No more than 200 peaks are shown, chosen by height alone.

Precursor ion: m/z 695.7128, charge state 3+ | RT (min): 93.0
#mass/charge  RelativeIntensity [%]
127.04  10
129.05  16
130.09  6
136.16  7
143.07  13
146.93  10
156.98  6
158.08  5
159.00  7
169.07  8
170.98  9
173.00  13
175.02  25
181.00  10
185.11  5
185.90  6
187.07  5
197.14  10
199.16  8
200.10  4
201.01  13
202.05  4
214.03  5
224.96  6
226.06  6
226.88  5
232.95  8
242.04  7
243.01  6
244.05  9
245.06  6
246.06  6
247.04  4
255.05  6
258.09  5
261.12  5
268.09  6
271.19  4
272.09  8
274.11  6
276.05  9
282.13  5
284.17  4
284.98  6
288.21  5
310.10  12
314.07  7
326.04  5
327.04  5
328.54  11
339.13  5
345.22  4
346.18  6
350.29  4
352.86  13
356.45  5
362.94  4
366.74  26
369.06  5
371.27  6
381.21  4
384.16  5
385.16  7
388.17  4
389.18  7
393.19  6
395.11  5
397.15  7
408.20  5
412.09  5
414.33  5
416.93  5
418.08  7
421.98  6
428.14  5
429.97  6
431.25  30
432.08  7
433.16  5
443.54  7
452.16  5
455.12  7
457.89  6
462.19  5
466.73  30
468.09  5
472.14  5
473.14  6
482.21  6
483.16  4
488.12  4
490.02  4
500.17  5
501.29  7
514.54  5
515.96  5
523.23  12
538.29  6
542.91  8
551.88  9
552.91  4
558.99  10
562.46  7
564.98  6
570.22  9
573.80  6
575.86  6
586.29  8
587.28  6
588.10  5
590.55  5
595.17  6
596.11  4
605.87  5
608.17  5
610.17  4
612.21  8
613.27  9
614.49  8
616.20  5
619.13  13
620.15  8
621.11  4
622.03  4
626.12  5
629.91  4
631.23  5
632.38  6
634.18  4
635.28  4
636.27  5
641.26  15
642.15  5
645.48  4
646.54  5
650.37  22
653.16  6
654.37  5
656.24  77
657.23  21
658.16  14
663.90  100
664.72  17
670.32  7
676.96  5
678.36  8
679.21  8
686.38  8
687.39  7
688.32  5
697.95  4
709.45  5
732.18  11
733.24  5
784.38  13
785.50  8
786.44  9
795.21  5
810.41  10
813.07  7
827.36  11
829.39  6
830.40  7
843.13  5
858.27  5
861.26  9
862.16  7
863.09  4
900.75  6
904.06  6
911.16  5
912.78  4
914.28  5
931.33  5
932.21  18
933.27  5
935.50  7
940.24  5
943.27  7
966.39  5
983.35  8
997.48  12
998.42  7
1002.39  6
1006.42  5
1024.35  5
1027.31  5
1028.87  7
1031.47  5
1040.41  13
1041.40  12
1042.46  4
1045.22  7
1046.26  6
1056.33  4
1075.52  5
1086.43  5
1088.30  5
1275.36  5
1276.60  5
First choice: HSHAGELEALGGVK[Carbamyl]PAVLTR
Match confidence: very likely, 90%
Mods: carbamylation on K14
Elemental formula: C90H149N29O28
Calculated monoisotopic mass: 2084.1127 Da
Precursor mass error: +1.9 ppm
Source protein: Band 3 anion transport protein (SLC4A1, P02730)
Location: 161-180
Protein's organism: Homo sapiens
Neutral mass: 2084.117 Da
Order not shown by the fragments: H1-S2, H3-E6, G11-V13, P15-V17
Fragment assignments: 175.02: y1; 276.05: y2; 389.18: y3; 656.24: y6; 328.54: y6^2; 827.36: y7; 1040.41: y10; 613.27: y12^2; 224.96: b2; 619.13: b6; 310.10: b6^2; 732.18: b7; 366.74: b7^2; 861.26: b8; 431.25: b8^2; 932.21: b9; 466.73: b9^2; 523.23: b10^2; 551.88: b11^2 or y16^3; 657.23: y6+i; 733.24: b7+i; 933.27: b9+i

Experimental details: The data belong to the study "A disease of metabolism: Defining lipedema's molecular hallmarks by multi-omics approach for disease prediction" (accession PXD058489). Taxonomy: Homo sapiens. Proteolysis was carried out with trypsin. MS/MS acquired on Orbitrap Fusion Lumos. Fragment tolerance: 0.5 m/z.